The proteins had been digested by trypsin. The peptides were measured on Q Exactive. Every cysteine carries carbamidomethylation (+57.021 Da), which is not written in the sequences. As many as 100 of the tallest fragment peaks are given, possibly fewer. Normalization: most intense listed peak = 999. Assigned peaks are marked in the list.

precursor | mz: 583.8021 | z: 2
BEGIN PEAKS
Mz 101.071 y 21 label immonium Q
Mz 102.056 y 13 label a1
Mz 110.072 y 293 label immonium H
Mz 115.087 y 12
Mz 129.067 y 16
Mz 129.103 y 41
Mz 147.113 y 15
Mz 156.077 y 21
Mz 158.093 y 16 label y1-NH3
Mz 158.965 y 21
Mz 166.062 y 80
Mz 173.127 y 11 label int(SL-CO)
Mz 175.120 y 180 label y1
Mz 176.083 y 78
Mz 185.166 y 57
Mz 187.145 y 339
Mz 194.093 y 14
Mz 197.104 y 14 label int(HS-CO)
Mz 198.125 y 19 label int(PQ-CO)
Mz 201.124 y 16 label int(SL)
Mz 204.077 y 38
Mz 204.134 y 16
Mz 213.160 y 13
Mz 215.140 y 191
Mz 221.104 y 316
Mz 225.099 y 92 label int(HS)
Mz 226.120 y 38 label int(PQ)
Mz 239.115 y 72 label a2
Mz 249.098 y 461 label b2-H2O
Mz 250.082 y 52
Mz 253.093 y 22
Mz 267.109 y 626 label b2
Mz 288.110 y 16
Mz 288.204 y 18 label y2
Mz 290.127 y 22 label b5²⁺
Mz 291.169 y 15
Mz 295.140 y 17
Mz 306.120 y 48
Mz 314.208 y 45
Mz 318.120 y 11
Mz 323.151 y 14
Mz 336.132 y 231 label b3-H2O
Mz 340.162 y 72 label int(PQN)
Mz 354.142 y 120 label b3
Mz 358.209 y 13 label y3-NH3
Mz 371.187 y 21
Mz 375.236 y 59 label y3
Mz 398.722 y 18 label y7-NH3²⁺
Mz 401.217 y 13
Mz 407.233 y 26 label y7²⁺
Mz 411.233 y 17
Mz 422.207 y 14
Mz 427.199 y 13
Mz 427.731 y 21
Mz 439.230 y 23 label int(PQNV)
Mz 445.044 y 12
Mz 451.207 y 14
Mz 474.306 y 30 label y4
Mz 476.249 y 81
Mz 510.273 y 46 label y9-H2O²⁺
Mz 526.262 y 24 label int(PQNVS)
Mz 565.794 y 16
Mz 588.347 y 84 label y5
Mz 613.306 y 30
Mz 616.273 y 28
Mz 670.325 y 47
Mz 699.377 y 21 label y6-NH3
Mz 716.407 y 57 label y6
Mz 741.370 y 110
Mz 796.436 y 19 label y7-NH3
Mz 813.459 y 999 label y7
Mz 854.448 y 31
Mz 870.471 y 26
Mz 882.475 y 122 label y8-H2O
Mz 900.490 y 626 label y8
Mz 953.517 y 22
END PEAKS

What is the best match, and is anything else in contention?
EHSPQNVSLR
Conf.: very strong
Probably mixed in: TIVIAGHGQSGK, 2+, precursor 584.33. Ions: 147.11: y1, 204.13: y2, 215.14: b2, 291.17: y3, 314.21: b3, 476.25: y5, 613.31: y6, 670.33: y7, 741.37: y8, 854.45: y9, 953.52: y10